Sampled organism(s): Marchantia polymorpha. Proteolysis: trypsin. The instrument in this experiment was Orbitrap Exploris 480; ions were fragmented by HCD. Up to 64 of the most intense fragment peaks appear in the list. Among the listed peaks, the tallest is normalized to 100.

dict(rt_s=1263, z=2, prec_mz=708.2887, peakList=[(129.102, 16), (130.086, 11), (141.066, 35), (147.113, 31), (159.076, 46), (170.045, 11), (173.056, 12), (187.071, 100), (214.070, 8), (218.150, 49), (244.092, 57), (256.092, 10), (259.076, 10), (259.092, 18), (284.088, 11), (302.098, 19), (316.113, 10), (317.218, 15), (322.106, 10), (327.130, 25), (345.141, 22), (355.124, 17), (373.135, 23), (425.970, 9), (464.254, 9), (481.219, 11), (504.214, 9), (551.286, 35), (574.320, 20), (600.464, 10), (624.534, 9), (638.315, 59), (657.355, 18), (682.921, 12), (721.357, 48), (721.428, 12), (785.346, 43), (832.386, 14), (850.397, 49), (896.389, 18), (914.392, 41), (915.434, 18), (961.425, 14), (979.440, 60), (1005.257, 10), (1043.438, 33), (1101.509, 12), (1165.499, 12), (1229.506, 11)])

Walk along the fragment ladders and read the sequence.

Precursor m/z = 708.2887, charge = 2+, neutral mass = 1414.563 Da.

From a start of water plus a proton (19.018), the y ions read from the C-terminal end:
y1 147.113: +128.095 = K
y2 218.150: +71.037 = A
y3 317.218: +99.068 = V
y4 464.254: +147.036 = M(+15.99)
y5 551.286: +87.032 = S
y6 638.315: +87.029 = S
y7 785.346: +147.031 = M(+15.99)
y8 914.392: +129.046 = E
y9 1043.438: +129.046 = E
y? 1229.506: +186.068 = possibly W, or A + D, or E + G
Between the last y ion and the whole peptide (MH+): 186.06 = possibly W, or A + D, or E + G

Starting from a proton (1.007), the b series reads from the N-terminus:
b? 187.071: +186.064 = possibly W, or A + D, or E + G
b? 244.092: +57.021 = G
b? 373.135: +129.043 = E

These steps get as far as [186.064 Da]GEEEM(+15.99)SSM(+15.99)VAK, leaving the gaps open.

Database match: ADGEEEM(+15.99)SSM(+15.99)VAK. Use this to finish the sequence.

186.064: AD, 186.064 by calculation
Its calculated mass is 1414.559 Da, and the precursor gives 1414.563.

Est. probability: 99%
Peaks accounted for: 147.11 [y1], 218.15 [y2], 317.22 [y3], 464.25 [y4], 551.29 [y5], 638.32 [y6], 785.35 [y7], 914.39 [y8], 1043.44 [y9], 1229.51 [y11], 187.07 [b2], 244.09 [b3], 373.14 [b4], 129.10 [y1-H2O], 130.09 [y1-NH3], 574.32 [y6-CH4SO], 721.36 [y7-CH4SO], 850.40 [y8-CH4SO], 896.39 [y8-H2O], 979.44 [y9-CH4SO], 1165.50 [y11-CH4SO], 355.12 [b4-H2O], 159.08 [a2], 345.14 [a4], 173.06 [internal DG], 259.09 [internal EE], 284.09 [internal DGE-H2O], 302.10 [internal DGE], 316.11 [internal GEE], 322.11 [internal M(+15.99)SS]